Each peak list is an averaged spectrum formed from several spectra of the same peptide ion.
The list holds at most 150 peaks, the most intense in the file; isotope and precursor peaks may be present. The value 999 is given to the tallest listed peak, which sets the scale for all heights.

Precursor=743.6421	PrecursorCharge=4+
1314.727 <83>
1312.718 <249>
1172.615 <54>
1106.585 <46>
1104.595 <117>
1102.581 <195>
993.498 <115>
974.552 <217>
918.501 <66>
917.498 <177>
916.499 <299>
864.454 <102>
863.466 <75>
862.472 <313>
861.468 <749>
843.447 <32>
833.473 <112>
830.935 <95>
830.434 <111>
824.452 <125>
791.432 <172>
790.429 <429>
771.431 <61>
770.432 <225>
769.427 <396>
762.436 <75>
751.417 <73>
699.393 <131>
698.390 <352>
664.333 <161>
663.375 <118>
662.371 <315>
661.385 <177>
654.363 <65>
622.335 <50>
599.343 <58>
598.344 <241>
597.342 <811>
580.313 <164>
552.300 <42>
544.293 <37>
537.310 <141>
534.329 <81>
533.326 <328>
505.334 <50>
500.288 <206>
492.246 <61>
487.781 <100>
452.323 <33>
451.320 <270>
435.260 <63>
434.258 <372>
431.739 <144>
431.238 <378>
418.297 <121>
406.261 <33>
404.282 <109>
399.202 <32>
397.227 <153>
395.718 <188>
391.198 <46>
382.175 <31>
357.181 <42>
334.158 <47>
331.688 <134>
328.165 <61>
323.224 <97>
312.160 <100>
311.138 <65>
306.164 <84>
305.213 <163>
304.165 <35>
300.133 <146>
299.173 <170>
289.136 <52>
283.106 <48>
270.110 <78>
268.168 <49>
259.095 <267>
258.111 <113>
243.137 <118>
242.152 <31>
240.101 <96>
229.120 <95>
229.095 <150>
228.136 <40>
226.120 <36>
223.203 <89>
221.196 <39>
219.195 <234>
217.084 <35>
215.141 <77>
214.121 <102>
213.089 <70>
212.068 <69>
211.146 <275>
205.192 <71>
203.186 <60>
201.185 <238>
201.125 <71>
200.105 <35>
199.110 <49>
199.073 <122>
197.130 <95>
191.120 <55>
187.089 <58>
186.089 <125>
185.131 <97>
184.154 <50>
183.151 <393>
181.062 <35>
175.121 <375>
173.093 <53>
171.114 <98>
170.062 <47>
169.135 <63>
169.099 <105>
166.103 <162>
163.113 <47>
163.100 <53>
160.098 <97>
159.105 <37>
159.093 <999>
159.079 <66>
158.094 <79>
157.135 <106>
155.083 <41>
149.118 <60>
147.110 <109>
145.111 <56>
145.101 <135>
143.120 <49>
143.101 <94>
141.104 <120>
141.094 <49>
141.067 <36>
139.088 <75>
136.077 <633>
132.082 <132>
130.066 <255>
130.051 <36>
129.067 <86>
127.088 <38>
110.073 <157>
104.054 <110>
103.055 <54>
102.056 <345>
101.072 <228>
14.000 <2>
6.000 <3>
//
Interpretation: [iTRAQ8plex]-EVEQALESAVNNAPIWFATPPVER (99%)
Modifications: an iTRAQ 8-plex tag on the N-terminus; Monoisotopic mass: 2970.5394 Da; Bonds covered: 15 of 23
Identified fragments:
101.072 → Q immonium
102.056 → E immonium
141.067 → int(SA-H2O)
141.104 → int(AP-CO)
143.120 → int(AV-CO)
145.101 → int(AT-CO)
155.083 → int(AT-H2O)
157.135 → int(AL-CO)
158.094 → y(1)-NH3
159.079 → int(SA)
159.093 → W immonium
160.098 → W immonium M+1
169.099 → int(AP)
169.135 → int(PV-CO)
171.114 → int(AV)
173.093 → int(AT)
175.121 → y(1)
183.151 → int(PI-CO)
184.154 → int(PI-CO) M+1
185.131 → int(AL)
186.089 → int(NA)
197.130 → int(PV)
199.073 → int(ES-H2O)
199.110 → int(TP)
200.105 → int(QA)
201.125 → int(VE-CO)
211.146 → int(PI)
214.121 → int(VN)
215.141 → int(LE-CO)
217.084 → int(ES)
229.095 → int(NN)
229.120 → int(VE)
240.101 → int(EQ-H2O)
243.137 → int(LE)
258.111 → int(EQ)
299.173 → y(5)++
300.133 → int(NNA)
304.165 → y(2)
305.213 → tag ion
306.164 → int(WF-CO)
328.165 → int(VNN)
334.158 → int(WF)
357.181 → int(VEQ)
397.227 → int(PIW)
399.202 → int(AVNN)
406.261 → a(1)
434.258 → b(1)
435.260 → b(1) M+1
500.288 → y(4)
505.334 → a(2)
533.326 → b(2)
534.329 → b(2) M+1
544.293 → int(PIWF)
580.313 → y(5)-NH3
597.342 → y(5)
598.344 → y(5) M+1
599.343 → y(5) M+2
662.371 → b(3)
663.375 → b(3) M+1
698.390 → y(6)
699.393 → y(6) M+1
751.417 → y(7)-H2O
762.436 → a(4)
769.427 → y(7)
770.432 → y(7) M+1
771.431 → y(7) M+2
790.429 → b(4)
791.432 → b(4) M+1
833.473 → a(5)
843.447 → b(5)-H2O
861.468 → b(5)
862.472 → b(5) M+1
863.466 → b(5) M+2
916.499 → y(8)
917.498 → y(8) M+1
918.501 → y(8) M+2
974.552 → b(6)
1102.581 → y(9)
1172.615 → b(8)-H2O
1312.718 → y(11)

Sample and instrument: Sample: Escherichia coli. Fragmented by HCD.